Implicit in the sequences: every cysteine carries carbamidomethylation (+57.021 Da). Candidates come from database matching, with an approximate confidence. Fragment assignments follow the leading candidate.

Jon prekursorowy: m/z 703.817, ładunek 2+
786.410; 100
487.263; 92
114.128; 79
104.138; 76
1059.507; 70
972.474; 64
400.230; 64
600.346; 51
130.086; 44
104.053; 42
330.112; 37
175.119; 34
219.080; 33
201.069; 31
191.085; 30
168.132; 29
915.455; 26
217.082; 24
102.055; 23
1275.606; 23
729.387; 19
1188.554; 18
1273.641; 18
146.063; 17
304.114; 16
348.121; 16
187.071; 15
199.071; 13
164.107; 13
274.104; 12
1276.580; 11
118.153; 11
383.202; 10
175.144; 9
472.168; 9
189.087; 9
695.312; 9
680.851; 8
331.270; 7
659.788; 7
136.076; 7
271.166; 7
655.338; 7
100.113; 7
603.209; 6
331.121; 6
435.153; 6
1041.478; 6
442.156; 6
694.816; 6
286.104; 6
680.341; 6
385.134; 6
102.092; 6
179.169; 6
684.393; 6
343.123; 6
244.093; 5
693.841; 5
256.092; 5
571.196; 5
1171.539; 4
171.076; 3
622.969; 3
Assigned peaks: 175.119 -> y1 +R, 400.230 -> y3 +PQ, 487.263 -> y4 +S, 600.346 -> y5 +I, 729.387 -> y6 +E, 786.410 -> y7 +G, 915.455 -> y8 +E, 972.474 -> y9 +G, 1059.507 -> y10 +S, 1188.554 -> y11 +E, 219.080 -> b2 +MS, 348.121 -> b3 +E, 435.153 -> b4 +S, 383.202 -> y3-NH3, 201.069 -> b2-H2O, 330.112 -> b3-H2O, 603.209 -> b6-H2O, 191.085 -> a2, 694.816 -> prec-H2O^2, 187.071 -> internal GE, 189.087 -> internal SE-CO, 199.071 -> internal SE-H2O, 217.082 -> internal SE, 244.093 -> internal GEG, 256.092 -> internal ESG-H2O, 274.104 -> internal ESG, 286.104 -> internal SES-H2O, 304.114 -> internal SES, 102.055 -> imm(E), 104.053 -> imm(M), 695.312 -> prec-H2O^2 M+1
Call: MSESGEGEISPQR
Confidence: high, 99%
Formula: C55H91N17O24S
Monoisotopic mass: 1405.6144 Da
Cleavages seen: 10 of 12
Protein match: LIM domain only protein 7 (LMO7, Q8WWI1)
Species: Homo sapiens
Measured neutral mass: 1405.619 Da

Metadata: The sample was sourced from Homo sapiens. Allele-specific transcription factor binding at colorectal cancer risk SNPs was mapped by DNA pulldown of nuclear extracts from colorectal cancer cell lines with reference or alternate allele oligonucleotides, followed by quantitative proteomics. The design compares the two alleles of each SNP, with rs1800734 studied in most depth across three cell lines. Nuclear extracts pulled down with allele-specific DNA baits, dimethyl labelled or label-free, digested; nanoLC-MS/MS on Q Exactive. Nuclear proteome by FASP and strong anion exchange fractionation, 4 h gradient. Fragmentation by HCD.